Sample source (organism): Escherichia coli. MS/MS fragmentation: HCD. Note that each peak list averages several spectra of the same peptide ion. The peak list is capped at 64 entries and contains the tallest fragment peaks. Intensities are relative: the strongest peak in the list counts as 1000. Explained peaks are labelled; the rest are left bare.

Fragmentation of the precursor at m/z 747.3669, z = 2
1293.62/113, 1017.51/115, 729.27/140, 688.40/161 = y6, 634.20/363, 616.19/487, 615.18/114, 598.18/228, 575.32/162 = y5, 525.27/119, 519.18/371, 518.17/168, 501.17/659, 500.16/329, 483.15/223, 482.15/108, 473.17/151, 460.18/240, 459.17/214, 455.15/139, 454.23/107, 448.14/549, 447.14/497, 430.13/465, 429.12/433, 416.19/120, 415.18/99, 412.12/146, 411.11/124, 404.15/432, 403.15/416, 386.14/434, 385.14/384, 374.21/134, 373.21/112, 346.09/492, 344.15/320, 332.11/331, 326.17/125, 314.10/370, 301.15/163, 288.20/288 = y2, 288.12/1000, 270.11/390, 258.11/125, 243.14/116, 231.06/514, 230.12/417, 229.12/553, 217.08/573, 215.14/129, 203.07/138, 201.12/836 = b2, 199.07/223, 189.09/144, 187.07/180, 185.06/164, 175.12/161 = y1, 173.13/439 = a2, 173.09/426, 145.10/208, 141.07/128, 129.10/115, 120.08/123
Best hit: SIADSNSMIATDLR
Conf.: 0.90
Elemental formula: C60H104N18O24S
Matched intensity: 11%
Bonds covered: 5 of 13
Organism: Escherichia coli